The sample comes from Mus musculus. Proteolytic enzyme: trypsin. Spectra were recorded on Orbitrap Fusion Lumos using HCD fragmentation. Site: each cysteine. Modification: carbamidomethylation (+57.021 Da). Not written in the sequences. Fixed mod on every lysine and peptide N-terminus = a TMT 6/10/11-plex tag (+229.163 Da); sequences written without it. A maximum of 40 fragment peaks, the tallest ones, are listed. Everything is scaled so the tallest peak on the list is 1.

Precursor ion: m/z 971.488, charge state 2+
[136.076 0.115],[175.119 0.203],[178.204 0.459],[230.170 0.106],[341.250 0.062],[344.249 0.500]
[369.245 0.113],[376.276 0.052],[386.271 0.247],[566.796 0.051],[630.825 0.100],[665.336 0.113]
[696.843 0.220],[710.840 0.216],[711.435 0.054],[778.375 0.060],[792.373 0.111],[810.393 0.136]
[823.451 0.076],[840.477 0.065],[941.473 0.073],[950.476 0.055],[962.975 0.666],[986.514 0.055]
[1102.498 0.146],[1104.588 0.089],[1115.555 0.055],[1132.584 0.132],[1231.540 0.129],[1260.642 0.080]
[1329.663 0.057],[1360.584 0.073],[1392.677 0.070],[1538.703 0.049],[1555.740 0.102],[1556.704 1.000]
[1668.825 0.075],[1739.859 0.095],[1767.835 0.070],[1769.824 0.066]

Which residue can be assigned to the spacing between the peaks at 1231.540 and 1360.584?
Here the gap is 129.044, a match for glutamate (E) with its residue mass of 129.043.

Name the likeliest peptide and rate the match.
1. RPVEEYEQCYLAR | 0.99

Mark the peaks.
Y immonium 136.08; y1 175.12; whole tag 230.17; b1 386.27; b7^2 566.80; b8^2 630.83; b9^2 710.84; b4 711.44; b10^2 792.37; y6 810.39; b5-NH3 823.45; b5 840.48; parent-NH3^2 962.98; b6-NH3 986.51; y8 1102.50; a7 1104.59; b7-NH3 1115.56; b7 1132.58; y9 1231.54; b8 1260.64; y10 1360.58; y12-H2O 1538.70; y12 1556.70

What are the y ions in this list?
y1, y6, y8, y9, y10 and y12.